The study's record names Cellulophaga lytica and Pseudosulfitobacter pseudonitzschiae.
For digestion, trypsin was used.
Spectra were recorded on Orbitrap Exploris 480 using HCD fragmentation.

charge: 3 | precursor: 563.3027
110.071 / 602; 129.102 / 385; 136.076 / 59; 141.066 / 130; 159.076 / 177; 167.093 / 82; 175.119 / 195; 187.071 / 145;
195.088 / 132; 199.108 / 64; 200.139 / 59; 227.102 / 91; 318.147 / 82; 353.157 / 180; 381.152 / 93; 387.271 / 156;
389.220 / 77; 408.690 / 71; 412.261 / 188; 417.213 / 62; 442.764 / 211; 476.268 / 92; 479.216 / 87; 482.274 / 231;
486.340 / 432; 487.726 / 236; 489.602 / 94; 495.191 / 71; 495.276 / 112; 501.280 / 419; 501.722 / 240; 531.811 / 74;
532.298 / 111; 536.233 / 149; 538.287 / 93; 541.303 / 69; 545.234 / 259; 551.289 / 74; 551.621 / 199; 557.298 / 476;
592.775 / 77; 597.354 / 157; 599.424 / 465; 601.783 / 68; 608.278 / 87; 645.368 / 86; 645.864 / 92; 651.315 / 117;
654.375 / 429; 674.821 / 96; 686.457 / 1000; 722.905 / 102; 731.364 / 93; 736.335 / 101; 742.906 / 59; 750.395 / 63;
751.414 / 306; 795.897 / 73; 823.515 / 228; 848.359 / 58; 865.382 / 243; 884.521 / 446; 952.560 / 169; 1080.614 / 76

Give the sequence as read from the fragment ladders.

The precursor, m/z 563.3027 with charge state 3+, has neutral mass 1686.886 Da.

y series (read from the C-terminus; start 19.018, water plus a proton):
y1 175.119: +156.101 = R
y3 387.271: +212.152 = a gap consistent with L/I + V
y4 486.340: +99.069 = V
y5 599.424: +113.084 = L/I
y6 686.457: +87.033 = S
y7 823.515: +137.058 = H
y8 952.560: +129.045 = E
y9 1080.614: +128.054 = Q
MH+ exceeds the last y ion by 607.28, corresponding to a stretch of undetermined residues

The b-ion series, read from the N-terminus, with a start of 1.007 (one proton):
b 187.071: +186.064 = a gap consistent with W, or A + D, or E + G
b 381.152: +194.081 = a gap consistent with G + H
b 495.191: +114.039 = N
b 608.278: +113.087 = L/I
b 736.335: +128.057 = Q
b 865.382: +129.047 = E

Combined: [186.064][194.081]NLQEHSLV[212.152]R. These steps give only the mass of each gap. Any L could be I.

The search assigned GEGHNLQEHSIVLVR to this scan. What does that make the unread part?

186.064: GE, 186.064 by calculation
194.081: GH, 194.080 by calculation
212.152: LV, 212.152 by calculation
Total: 1686.880 Da calculated, 1686.886 Da from the precursor.

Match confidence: very strong, 99%
Fragment annotation: 110.071 imm. H, 159.076 a_2+, 167.093 GH-CO internal, 175.119 y_1+, 187.071 b_2+, 195.088 GH internal, 353.157 a_4+, 381.152 b_4+, 387.271 y_3+, 412.261 y_7++, 482.274 y_12+++, 486.340 y_4+, 495.191 b_5+, 501.280 y_13+++, 501.722 b_9++, 531.811 y_9-H2O++, 532.298 y_9-NH3++, 536.233 b_10-H2O++, 545.234 b_10++, 557.298 p-H2O+++, 592.775 b_11-H2O++, 597.354 y_10++, 599.424 y_5+, 601.783 b_11++, 608.278 b_6+, 645.368 y_11-H2O++, 645.864 y_11-NH3++, 651.315 b_12++, 654.375 y_11++, 686.457 y_6+, 722.905 y_12++, 736.335 b_7+, 742.906 y_13-NH3++, 751.414 y_13++, 823.515 y_7+, 848.359 b_8-NH3+, 865.382 b_8+, 952.560 y_8+, 1080.614 y_9+